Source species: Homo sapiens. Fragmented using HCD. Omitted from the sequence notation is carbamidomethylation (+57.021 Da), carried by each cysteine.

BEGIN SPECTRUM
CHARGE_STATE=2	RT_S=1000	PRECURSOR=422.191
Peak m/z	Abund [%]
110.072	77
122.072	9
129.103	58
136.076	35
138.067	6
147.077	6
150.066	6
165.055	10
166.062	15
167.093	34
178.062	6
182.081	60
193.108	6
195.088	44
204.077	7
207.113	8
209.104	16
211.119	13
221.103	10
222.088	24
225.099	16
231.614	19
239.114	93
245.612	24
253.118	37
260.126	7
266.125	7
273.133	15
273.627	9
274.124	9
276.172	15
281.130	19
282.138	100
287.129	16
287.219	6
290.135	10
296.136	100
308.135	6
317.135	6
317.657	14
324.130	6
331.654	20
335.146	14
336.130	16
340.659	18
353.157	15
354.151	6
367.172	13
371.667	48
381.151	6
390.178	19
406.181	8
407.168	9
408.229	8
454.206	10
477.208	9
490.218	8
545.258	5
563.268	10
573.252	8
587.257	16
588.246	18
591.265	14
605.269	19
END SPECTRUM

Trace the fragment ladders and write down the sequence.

Neutral precursor mass: 842.367 Da, from m/z 422.191 at charge 2+.

y ladder, read from the C-terminal end, beginning with water plus a proton (19.018):
y1 182.081: +163.063 = Y
y2 253.118: +71.037 = A
y3 390.178: +137.060 = H
y4 477.208: +87.030 = S
y5 605.269: +128.061 = Q
The whole peptide (MH+) lies 238.11 above the last y ion, matching possibly H + T (order not shown)

Stepping through the b ions from the N-terminus, beginning from a proton (1.007):
b2 239.114: +238.107 = possibly H + T (order not shown)
b3 367.172: +128.058 = Q
b4 454.206: +87.034 = S
b5 591.265: +137.059 = H
Remainder from the last b ion to MH+ minus water: 234.10 = possibly A + Y, or F + S, or H + P (order not shown)

Result: [gap 238.107]QSHAY, incomplete where a mass is shown.

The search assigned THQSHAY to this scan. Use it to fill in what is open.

Gap 238.107 -> TH (238.107)
Calculated mass 842.367 Da; observed 842.367 Da.

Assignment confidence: confident
Fragment matches: 110.07 [imm(H)]; 136.08 [imm(Y)]; 182.08 [y1]; 209.10 [int. HA]; 211.12 [a2]; 221.10 [b2-H2O]; 225.10 [int. SH]; 239.11 [b2]; 253.12 [y2]; 266.13 [int. HQ]; 287.13 [b5-H2O^2+]; 296.14 [b5^2+]; 331.65 [b6^2+]; 335.15 [int. HQS-H2O]; 353.16 [int. HQS]; 367.17 [b3]; 371.67 [y6^2+]; 390.18 [y3]; 454.21 [b4]; 477.21 [y4]; 490.22 [int. HQSH]; 563.27 [a5]; 573.25 [b5-H2O]; 587.26 [y5-H2O]; 588.25 [y5-NH3]; 591.27 [b5]; 605.27 [y5]